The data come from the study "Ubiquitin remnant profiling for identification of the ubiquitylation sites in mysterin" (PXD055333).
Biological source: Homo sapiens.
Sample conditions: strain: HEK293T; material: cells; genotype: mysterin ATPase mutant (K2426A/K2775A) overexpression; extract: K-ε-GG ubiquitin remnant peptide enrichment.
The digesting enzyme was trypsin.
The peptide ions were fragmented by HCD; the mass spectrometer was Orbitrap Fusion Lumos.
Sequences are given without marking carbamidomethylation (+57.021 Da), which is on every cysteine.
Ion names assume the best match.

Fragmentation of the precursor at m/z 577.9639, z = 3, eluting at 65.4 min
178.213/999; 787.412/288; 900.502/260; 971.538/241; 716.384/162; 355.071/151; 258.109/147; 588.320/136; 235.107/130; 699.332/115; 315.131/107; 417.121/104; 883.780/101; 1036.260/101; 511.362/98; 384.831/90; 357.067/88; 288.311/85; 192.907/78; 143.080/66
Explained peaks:
m/z 588.320: y4
m/z 716.384: y5 +Q
m/z 787.412: y6 +A
m/z 900.502: y7 +L
m/z 971.538: y8 +A
m/z 143.080: b2 +AA
m/z 258.109: b3 +D
m/z 315.131: internal DQA
Interpretation: AADFIDQALAQK(gg)NGR
Confidence: near certain, 99%
Mods: a diglycine remnant of ubiquitin on K12
Formula: C73H118N24O25
Theoretical neutral mass: 1730.8700 Da
Precursor error: -0.1 ppm
Intensity explained: 40%
Bonds covered: 7 of 14
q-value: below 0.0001
Source protein: Dual specificity protein phosphatase 3 (DUSP3, P51452)
Position in protein: 105-119
Precursor neutral mass: 1730.870 Da